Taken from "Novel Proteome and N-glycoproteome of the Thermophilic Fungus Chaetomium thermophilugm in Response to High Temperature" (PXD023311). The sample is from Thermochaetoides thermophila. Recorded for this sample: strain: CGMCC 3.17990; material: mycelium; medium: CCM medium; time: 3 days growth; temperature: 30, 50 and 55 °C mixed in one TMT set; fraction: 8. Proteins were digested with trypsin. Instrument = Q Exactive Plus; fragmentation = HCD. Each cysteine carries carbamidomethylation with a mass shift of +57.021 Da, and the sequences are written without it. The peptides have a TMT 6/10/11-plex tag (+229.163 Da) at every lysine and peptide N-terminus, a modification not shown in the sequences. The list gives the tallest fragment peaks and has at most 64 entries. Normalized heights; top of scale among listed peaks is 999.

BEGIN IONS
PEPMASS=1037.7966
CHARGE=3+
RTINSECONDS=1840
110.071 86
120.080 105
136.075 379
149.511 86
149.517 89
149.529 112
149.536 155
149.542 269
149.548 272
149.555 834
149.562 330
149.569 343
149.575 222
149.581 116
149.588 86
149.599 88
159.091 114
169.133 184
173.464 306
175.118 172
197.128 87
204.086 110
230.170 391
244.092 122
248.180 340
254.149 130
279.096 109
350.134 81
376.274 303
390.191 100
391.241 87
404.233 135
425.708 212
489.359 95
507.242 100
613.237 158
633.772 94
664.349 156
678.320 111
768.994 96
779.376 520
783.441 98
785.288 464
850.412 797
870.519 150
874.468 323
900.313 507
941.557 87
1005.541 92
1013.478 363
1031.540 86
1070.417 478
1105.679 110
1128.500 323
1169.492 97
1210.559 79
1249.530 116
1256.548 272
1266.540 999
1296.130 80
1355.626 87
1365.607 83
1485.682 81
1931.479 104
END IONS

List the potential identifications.
1. SSPYDAYDQVEFDVPVGIN(deam)GDCYDR	very strong

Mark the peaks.
y(11): 1266.540
b(6): 850.412
b(5): 779.376
y(7): 900.313
y(9): 1070.417
y(6): 785.288
cleaved tag: 230.170
immonium Y: 136.075
b(7): 1013.478
b(8): 1128.500
b(9): 1256.548
int VP-CO: 169.133
y(1): 175.118
y(4): 613.237
b(4): 664.349
b(2): 404.233
int PVG: 254.149
int DQ: 244.092
int YD: 279.096
immonium F: 120.080
y(10): 1169.492
y(11) 2+: 633.772
b(10): 1355.626
int VP: 197.128
y(12): 1365.607
int YDA: 350.134

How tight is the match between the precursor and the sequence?
From the calculated m/z, 1037.7957, an error of +0.8 ppm follows.